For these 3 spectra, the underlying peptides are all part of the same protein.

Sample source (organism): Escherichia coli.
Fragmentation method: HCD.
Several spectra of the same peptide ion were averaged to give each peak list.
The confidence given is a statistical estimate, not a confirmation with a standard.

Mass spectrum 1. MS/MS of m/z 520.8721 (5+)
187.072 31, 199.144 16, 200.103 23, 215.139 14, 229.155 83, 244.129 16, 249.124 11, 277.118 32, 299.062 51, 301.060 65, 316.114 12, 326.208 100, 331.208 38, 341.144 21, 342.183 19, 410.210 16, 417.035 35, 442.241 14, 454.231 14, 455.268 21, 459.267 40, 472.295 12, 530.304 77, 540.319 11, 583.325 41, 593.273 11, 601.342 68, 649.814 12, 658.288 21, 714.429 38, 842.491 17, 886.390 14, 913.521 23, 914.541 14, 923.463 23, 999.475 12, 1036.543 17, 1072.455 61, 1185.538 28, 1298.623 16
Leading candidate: GEEVSRPSDDILFEIAQLAAQGVR, 99%
Annotated peaks:
331.208  y3
459.267  y4
530.304  y5
601.342  y6
714.429  y7
842.491  y8
913.521  y9
187.072  b2
316.114  b3
1072.455  b10
1185.538  b11
593.273  b11++
1298.623  b12
649.814  b12++
442.241  y4-NH3
200.103  int(AQ)
249.124  int(FE-CO)
277.118  int(FE)

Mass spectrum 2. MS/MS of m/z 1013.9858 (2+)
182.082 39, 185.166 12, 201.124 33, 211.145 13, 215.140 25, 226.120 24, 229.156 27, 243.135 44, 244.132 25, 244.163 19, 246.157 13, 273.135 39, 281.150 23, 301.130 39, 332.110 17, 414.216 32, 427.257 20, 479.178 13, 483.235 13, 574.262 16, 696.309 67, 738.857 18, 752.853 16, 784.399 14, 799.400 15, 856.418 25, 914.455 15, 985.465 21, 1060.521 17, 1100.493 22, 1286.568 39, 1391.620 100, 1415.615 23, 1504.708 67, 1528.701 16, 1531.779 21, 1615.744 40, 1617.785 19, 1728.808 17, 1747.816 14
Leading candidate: FTTSHPIEFTDDIIEVY, 99%
Annotated peaks:
182.082  y1
281.150  y2
574.262  b5
784.399  b7
1060.521  b9
1391.620  b12
696.309  b12++
1504.708  b13
752.853  b13++
1617.785  b14
1728.808  b15-H2O
914.455  b16-H2O++
332.110  int(TDD)
479.178  int(FTDD)

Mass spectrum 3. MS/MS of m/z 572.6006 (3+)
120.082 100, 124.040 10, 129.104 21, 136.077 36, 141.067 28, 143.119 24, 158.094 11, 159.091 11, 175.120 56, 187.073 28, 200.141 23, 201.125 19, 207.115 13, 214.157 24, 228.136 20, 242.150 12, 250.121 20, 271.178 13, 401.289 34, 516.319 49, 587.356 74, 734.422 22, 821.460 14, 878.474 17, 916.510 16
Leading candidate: GENYDGTTGSFADLLR, 99%
Annotated peaks:
175.120  y1
401.289  y3
516.319  y4
587.356  y5
734.422  y6
821.460  y7
878.474  y8
187.073  b2
158.094  y1-NH3
271.178  y2-NH3
120.082  imm(F)
136.077  imm(Y)

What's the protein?
tRNA-2-methylthio-N(6)-dimethylallyladenosine synthase (miaB, P0AEI1).

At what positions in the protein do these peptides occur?
GEEVSRPSDDILFEIAQLAAQGVR (171-194), GENYDGTTGSFADLLR (208-223), FTTSHPIEFTDDIIEVY (236-252).

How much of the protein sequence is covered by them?
The peptides include 57 of the 474 residues of the protein (12%).